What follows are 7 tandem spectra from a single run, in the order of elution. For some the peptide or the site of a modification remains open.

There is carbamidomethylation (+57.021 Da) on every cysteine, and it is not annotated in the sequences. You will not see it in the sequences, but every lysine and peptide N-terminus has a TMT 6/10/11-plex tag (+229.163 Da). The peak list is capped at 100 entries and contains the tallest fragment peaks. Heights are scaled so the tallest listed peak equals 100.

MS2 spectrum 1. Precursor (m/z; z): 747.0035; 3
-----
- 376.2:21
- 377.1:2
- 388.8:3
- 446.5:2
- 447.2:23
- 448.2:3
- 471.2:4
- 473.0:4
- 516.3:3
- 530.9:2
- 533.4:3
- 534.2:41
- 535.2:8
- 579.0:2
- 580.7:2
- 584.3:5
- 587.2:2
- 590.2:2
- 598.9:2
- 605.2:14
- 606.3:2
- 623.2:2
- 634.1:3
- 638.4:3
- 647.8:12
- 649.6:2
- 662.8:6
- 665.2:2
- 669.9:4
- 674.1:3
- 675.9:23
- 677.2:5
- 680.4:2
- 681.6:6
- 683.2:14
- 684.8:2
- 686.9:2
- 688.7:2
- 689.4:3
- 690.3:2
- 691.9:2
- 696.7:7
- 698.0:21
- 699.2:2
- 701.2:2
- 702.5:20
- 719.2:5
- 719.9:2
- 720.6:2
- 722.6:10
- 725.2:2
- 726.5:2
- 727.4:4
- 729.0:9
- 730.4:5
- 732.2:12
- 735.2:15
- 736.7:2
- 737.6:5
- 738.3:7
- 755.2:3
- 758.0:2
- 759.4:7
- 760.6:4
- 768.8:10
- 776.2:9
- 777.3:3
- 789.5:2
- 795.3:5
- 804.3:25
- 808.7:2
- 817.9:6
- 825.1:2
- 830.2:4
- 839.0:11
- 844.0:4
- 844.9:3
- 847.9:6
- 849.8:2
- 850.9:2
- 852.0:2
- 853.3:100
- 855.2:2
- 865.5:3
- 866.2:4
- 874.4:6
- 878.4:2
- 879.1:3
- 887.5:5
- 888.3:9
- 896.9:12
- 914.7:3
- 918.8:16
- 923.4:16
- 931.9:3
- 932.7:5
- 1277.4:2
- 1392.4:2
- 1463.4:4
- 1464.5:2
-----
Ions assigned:
376.2 → y1
447.2 → y2
534.2 → y3
605.2 → y4
719.2 → y5
776.2 → y6
471.2 → b3
584.3 → b4
1277.4 → b9
1392.4 → b10
696.7 → b10++
1463.4 → b11
732.2 → b11++
853.3 → b14++
896.9 → b15++
516.3 → y3-H2O
587.2 → y4-H2O
759.4 → y6-NH3
590.2 → b9-H3PO4++
647.8 → b10-H3PO4++
683.2 → b11-H3PO4++
768.8 → b13-H3PO4++
804.3 → b14-H3PO4++
847.9 → b15-H3PO4++
923.4 → b16-H2O++
888.3 → b15-H2O++ or b15-NH3++
377.1 → y1 isotope
448.2 → y2 isotope
535.2 → y3 isotope
606.3 → y4 isotope
777.3 → y6 isotope
1464.5 → b11 isotope
Suggested sequence: AAVLS(+79.97)DS(+79.97)EDDAGNASAK - confident, 99%
Modified residues: phosphorylation on S5 and phosphorylation on S7
Chemical formula: C80[13C]8H147N21[15N]2O40P2
Calculated monoisotopic mass: 2237.9860 Da
Bonds covered: 10 of 16

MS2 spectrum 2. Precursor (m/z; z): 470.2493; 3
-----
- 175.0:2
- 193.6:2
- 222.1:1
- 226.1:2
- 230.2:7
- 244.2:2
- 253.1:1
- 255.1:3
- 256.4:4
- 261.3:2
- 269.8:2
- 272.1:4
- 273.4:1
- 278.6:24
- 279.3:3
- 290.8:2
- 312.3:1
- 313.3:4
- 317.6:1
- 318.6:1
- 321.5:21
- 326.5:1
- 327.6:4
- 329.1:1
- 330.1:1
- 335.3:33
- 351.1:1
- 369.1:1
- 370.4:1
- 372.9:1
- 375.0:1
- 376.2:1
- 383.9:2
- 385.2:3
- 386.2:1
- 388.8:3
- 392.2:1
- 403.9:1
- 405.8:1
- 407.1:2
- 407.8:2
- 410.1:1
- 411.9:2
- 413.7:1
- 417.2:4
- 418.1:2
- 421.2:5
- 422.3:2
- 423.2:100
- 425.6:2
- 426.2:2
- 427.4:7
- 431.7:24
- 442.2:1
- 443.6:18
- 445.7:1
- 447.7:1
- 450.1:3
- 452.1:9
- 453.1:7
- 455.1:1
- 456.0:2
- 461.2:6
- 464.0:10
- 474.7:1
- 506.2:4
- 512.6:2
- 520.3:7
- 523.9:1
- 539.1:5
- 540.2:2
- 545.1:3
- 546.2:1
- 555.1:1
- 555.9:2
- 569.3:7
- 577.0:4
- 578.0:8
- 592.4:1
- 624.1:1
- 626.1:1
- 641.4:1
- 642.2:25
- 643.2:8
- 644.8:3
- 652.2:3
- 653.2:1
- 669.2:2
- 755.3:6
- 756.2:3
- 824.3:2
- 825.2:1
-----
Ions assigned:
272.1 → y2
385.2 → y3
545.1 → y4
642.2 → y5
321.5 → y5++
755.3 → y6
824.3 → y7-H3PO4
278.6 → b3-H3PO4++
335.3 → b4-H3PO4++
464.0 → b6-H3PO4++
520.3 → b7-H3PO4++
546.2 → y4 isotope
643.2 → y5 isotope
756.2 → y6 isotope
825.2 → y7-H3PO4 isotope
Suggested sequence: RTS(+79.97)LPCIPR - fairly confident, 95% / RT(+79.97)SLPCIPR - doubtful, 5%
Same sequence; the site is what is uncertain.
Modified residues: phosphorylation on S3
Chemical formula: C54[13C]4H103N17[15N]O18PS
Calculated monoisotopic mass: 1407.7261 Da
Bonds covered: 5 of 8

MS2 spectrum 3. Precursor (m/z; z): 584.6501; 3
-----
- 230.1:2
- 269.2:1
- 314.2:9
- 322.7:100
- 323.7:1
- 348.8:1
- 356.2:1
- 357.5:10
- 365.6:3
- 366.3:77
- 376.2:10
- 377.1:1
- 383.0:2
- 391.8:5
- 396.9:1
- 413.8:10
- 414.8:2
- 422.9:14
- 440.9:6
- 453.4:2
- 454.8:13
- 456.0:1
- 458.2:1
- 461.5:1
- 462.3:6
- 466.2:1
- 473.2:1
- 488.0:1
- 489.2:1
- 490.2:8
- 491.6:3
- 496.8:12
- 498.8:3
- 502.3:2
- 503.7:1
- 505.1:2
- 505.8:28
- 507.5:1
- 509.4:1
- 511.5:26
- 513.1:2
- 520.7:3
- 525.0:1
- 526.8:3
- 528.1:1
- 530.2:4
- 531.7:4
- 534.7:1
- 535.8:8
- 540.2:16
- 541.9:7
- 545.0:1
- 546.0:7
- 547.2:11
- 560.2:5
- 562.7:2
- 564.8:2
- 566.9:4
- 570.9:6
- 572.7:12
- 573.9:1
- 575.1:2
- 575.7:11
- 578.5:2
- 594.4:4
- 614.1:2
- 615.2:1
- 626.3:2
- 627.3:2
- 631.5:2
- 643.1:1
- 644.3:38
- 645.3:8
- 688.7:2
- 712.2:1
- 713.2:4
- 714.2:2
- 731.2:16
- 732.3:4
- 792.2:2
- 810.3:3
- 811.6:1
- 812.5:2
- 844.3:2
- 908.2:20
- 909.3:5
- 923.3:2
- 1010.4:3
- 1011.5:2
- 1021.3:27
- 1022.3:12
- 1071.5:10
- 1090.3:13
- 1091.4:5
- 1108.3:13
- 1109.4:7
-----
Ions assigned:
376.2 → y1
490.2 → y2
547.2 → y3
644.3 → y4
322.7 → y4++
731.2 → y5
366.3 → y5++
422.9 → y6++
520.7 → y8++
908.2 → b6
454.8 → b6++
1021.3 → b7
511.5 → b7++
1108.3 → b8
530.2 → y3-NH3
627.3 → y4-NH3
713.2 → y5-H2O
413.8 → y6-H2O++
614.1 → b4-H3PO4
810.3 → b6-H3PO4
462.3 → b7-H3PO4++
1010.4 → b8-H3PO4
1090.3 → b8-H2O
505.8 → b8-H3PO4++
377.1 → y1 isotope
645.3 → y4 isotope
732.3 → y5 isotope
909.3 → b6 isotope
1011.5 → b8-H3PO4 isotope
1022.3 → b7 isotope
1091.4 → b8-H2O isotope
Suggested sequence: LDSS(+79.97)PVLSPGNK - fairly confident, 90% / LDS(+79.97)SPVLSPGNK - doubtful, 5%
Same sequence; the site is what is uncertain.
Modified residues: phosphorylation on S4
Chemical formula: C68[13C]8H129N16[15N]2O26P
Calculated monoisotopic mass: 1750.9272 Da
Bonds covered: 7 of 11

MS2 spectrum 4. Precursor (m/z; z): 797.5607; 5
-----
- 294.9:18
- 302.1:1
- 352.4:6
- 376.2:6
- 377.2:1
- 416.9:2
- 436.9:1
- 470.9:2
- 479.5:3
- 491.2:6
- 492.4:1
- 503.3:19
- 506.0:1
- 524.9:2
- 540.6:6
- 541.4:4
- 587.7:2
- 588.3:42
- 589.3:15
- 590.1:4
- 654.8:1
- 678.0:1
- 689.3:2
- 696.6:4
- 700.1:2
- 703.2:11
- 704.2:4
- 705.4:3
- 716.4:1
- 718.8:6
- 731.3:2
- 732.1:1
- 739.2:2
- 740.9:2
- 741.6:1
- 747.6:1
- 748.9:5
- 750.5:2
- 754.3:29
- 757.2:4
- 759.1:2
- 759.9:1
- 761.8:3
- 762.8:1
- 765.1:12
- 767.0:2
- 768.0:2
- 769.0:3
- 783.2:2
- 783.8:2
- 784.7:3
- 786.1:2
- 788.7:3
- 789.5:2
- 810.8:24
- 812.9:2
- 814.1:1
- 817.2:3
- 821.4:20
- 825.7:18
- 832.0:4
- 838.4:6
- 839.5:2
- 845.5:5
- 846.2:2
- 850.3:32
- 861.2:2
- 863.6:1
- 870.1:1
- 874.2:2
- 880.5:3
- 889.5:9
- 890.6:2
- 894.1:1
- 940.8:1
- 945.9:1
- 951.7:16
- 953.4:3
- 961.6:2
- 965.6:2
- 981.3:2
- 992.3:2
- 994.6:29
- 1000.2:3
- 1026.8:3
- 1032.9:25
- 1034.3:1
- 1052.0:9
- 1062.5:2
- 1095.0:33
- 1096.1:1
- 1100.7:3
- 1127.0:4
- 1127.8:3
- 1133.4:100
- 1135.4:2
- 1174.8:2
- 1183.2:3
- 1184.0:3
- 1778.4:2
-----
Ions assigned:
376.2 → y1
491.2 → y2
588.3 → y3
294.9 → y3++
703.2 → y4
889.5 → y6
1133.4 → y8
850.3 → y21+++
524.9 → b8++
754.3 → b12++
810.8 → b13++
492.4 → y2 isotope
589.3 → y3 isotope
704.2 → y4 isotope
890.6 → y6 isotope
Suggested sequence: M(+15.99)LPHAPGVQMQAIPEDAVHEDS(+79.97)GDEDGEDPDK - fairly confident, 95%
Modified residues: oxidation on M1 and phosphorylation on S22
Chemical formula: C158[13C]8H258N41[15N]2O64PS2
Calculated monoisotopic mass: 3982.7644 Da
Bonds covered: 10 of 31

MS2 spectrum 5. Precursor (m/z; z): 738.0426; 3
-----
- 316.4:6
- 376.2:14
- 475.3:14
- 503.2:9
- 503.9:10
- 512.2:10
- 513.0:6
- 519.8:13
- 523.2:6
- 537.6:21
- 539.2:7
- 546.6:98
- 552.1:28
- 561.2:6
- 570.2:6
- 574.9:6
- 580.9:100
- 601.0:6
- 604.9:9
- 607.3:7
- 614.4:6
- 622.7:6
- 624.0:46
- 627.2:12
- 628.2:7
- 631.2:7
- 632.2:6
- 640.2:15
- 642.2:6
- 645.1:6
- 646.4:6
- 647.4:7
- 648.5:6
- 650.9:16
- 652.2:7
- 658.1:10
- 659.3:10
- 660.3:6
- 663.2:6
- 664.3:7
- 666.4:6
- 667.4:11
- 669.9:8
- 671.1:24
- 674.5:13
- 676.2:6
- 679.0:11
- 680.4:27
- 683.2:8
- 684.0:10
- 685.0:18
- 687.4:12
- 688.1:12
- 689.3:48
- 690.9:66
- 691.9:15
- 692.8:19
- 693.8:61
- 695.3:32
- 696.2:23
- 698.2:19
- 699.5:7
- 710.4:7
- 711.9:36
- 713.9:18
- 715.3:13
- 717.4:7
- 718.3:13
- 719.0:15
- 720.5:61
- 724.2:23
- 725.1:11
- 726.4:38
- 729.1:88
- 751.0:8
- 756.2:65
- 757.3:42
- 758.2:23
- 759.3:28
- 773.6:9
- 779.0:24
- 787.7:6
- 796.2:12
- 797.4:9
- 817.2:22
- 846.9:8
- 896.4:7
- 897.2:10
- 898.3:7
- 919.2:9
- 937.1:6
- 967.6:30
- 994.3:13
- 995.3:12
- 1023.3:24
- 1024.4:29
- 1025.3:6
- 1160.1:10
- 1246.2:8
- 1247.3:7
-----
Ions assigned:
376.2 → y1
695.3 → y4
546.6 → y8++
680.4 → y10++
729.1 → y11++
756.2 → b4
759.3 → b11++
817.2 → b12++
580.9 → y9-H3PO4++
710.4 → b11-H3PO4++
Suggested sequence: FHLEPTS(+79.97)PPTTDGFK - fairly confident, 95%
Modified residues: phosphorylation on S7
Chemical formula: C93[13C]8H153N20[15N]2O31P
Calculated monoisotopic mass: 2211.1019 Da
Bonds covered: 6 of 14

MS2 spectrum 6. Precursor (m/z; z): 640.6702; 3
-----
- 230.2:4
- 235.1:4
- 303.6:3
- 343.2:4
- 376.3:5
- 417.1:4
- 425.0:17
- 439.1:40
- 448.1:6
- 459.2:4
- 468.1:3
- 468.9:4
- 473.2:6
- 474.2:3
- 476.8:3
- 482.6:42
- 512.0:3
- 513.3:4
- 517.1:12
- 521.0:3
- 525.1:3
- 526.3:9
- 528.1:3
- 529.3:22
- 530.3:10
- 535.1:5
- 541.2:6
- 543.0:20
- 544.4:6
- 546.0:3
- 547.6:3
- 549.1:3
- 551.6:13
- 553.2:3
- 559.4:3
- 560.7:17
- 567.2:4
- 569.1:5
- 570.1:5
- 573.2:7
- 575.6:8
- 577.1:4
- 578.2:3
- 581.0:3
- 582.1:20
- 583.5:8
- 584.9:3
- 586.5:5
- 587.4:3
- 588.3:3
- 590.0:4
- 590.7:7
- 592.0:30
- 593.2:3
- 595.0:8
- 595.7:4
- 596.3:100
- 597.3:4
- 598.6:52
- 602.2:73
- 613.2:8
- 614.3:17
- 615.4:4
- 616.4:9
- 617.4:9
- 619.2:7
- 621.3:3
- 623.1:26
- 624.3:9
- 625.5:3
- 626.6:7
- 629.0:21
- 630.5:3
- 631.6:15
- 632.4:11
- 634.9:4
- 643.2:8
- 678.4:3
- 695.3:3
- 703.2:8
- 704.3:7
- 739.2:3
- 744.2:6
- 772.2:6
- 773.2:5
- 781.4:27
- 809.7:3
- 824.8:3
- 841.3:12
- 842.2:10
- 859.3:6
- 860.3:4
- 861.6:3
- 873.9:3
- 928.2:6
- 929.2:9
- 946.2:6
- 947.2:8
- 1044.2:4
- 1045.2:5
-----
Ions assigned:
616.4 → y5
343.2 → b1
439.1 → b5++
482.6 → b6++
560.7 → b8-H3PO4++
614.3 → a3
529.3 → y4 or b2
Suggested sequence: IWIPHSSS(+79.97)SSLLQR - doubtful, 35% / IWIPHSS(+79.97)SSSLLQR - doubtful, 25% / IWIPHS(+79.97)SSSSLLQR - doubtful, 15% / IWIPHSSSS(+79.97)SLLQR - doubtful, 10%
Same sequence; the site is what is uncertain.

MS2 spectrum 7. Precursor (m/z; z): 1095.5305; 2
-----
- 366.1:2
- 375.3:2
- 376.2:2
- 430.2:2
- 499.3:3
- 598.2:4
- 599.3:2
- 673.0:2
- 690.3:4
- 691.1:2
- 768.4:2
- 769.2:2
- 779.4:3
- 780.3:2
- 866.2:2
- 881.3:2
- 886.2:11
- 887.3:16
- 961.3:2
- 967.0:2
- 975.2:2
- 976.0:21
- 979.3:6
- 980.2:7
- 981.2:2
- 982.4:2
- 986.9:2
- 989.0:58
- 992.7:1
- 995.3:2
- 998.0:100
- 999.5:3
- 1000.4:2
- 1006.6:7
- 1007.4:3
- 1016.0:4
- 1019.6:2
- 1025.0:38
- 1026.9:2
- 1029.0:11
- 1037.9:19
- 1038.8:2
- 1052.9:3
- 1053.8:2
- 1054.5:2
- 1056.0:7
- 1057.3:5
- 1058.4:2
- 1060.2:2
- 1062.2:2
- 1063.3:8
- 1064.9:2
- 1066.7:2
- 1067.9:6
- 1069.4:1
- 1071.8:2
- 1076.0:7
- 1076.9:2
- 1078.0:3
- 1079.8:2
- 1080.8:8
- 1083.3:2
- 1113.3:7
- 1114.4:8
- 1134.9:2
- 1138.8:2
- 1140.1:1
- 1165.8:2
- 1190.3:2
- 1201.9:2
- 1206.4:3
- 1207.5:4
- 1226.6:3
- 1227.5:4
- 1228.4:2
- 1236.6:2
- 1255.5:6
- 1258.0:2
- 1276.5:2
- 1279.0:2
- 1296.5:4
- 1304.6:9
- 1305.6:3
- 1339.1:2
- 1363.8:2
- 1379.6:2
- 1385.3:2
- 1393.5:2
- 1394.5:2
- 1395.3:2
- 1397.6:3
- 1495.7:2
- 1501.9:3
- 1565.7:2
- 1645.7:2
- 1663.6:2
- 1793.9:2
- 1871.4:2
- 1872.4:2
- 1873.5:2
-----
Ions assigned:
690.3 → y5
886.2 → y7
999.5 → y8
1113.3 → y10
1226.6 → y11
1393.5 → y12
430.2 → b2
1304.6 → b10
982.4 → y8-NH3
1495.7 → y14-H3PO4
499.3 → b3-H3PO4
598.2 → b4-H3PO4
779.4 → b5-H2O
866.2 → b6-H3PO4
979.3 → b7-H3PO4
1206.4 → b10-H3PO4
599.3 → b4-H3PO4 isotope
691.1 → y5 isotope
780.3 → b5-H2O isotope
1000.4 → y8 isotope
1305.6 → b10 isotope
1394.5 → y12 isotope
Suggested sequence: SLS(+79.97)VTS(+79.97)LGGLPVWEAER - tentative, 45% / S(+79.97)LSVTS(+79.97)LGGLPVWEAER - doubtful, 25% / SLS(+79.97)VT(+79.97)SLGGLPVWEAER - doubtful, 10% / S(+79.97)LSVT(+79.97)SLGGLPVWEAER - doubtful, 5%
Same sequence; the site is what is uncertain.

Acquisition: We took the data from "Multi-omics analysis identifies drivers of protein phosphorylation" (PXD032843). Sample from Mus musculus. Urea lysis, reduction/alkylation, Lys-C/trypsin digestion, TMT16plex (heart, kidney) or TMT11plex (liver) labelling with pooled reference channel, Fe-NTA phosphopeptide enrichment; nanoLC on Orbitrap Eclipse/Lumos, SPS-MS3, FAIMS. Sample conditions: strain: Collaborative Cross strains (mixed in multiplex); material: liver; treatment: fasted 6 hours; extract: Fe-NTA phosphopeptide enrichment; multiplexed samples: male and female mice of 58 Collaborative Cross strains plus pooled reference. The peptides come from proteins digested with trypsin. Fragmentation was carried out by CID. Fragments were measured at unit resolution, so match them within 0.5 m/z.